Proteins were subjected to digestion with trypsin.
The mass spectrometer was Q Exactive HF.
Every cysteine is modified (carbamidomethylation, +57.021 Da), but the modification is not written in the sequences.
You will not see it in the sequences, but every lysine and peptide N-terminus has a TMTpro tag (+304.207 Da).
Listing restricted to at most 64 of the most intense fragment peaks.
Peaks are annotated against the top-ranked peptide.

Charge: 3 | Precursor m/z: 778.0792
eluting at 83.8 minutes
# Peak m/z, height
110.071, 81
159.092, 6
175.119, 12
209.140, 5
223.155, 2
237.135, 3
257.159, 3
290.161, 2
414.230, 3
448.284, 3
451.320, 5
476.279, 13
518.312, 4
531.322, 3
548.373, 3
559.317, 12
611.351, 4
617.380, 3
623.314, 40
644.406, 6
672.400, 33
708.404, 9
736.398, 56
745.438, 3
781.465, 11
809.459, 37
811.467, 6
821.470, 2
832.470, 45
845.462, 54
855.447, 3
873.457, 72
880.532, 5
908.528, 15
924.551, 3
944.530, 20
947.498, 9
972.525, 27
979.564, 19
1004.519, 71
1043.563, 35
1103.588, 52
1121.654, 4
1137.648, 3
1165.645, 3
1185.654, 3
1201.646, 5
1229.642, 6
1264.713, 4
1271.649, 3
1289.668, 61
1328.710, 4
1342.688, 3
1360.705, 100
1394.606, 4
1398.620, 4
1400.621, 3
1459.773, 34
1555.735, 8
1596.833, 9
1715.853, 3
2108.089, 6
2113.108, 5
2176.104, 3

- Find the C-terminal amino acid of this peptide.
  R = arginine.

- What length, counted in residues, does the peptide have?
  Length: 18 residues.

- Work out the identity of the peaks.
  y(1) +R at 175.12; y(4) +MLV at 518.31; y(5) +V at 617.38; y(6) +Q at 745.44; y(7) +S at 832.47; y(8) +D at 947.50; y(9) +G at 1004.52; y(10) +V at 1103.59; y(11) +W at 1289.67; y(12) +A at 1360.71; y(13) +V at 1459.77; y(14) +H at 1596.83; b(2) +GN at 476.28; b(3) +M(+15.99) at 623.31; b(4) +L at 736.40; b(5) +H at 873.46; b(6) +V at 972.53; b(7) +A at 1043.56; b(8) +W at 1229.64; b(9) +V at 1328.71; b(13) at 1715.85; y(2)-NH3 at 257.16; y(11)-H2O at 1271.65; y(12)-H2O at 1342.69; b(3)-CH4SO at 559.32; b(4)-CH4SO at 672.40; b(5)-CH4SO at 809.46; b(6)-CH4SO at 908.53; b(7)-CH4SO at 979.56; b(8)-CH4SO at 1165.65; b(9)-CH4SO at 1264.71; a(2) at 448.28; a(4) at 708.40; a(5) at 845.46; a(6) at 944.53; a(8) at 1201.65; HV-CO internal at 209.14; HV internal at 237.14; immonium H at 110.07; immonium W at 159.09

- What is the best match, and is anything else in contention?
  GNM(+15.99)LHVAWVGDSQVMLVR (confidence 99%)

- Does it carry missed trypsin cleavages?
  Count: 0.

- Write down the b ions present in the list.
  b2, b3, b4, b5, b6, b7, b8, b9 and b13.

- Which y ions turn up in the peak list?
  y1, y4, y5, y6, y7, y8, y9, y10, y11, y12, y13 and y14.

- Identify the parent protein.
  Protein phosphatase 1E (Ppm1e, Q80Z30), residues 336 to 353.